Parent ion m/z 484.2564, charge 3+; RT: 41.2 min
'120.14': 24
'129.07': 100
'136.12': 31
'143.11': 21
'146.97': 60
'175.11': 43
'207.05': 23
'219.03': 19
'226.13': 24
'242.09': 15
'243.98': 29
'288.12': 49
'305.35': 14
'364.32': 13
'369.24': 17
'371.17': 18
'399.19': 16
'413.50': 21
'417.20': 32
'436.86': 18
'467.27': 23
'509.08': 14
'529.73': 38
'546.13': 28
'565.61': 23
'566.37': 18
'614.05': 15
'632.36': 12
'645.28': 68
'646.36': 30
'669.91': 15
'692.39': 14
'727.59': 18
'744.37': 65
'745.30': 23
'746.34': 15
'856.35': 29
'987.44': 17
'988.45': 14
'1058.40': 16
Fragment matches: 175.11 [y1], 288.12 [y2], 417.20 [y3], 546.13 [y4], 645.28 [y5], 744.37 [y6], 436.86 [y7 2+], 987.44 [y8], 1058.40 [y9], 529.73 [y9 2+], 565.61 [y10 2+], 399.19 [y3-H2O], 146.97 [a2], 120.14 [imm(F)], 646.36 [y5 isotope], 745.30 [y6 isotope]
First choice: SSFAADKVVEEIR
Posterior probability: 99%
Monoisotopic mass: 1449.7464 Da
Error: +0.7 ppm
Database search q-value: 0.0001
Observed mass: 1449.747 Da

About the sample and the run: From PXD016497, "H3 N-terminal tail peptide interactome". The sample analysed here came from Xenopus laevis. Sample conditions: material: egg extract; extract: biotinylated H3.3 N-terminal tail peptide pull-down, streptavidin beads. The proteins were cleaved with trypsin. Peptides were fragmented with HCD and the spectra were recorded on Orbitrap Fusion. Fragments were measured at unit resolution, so match them within 0.5 m/z.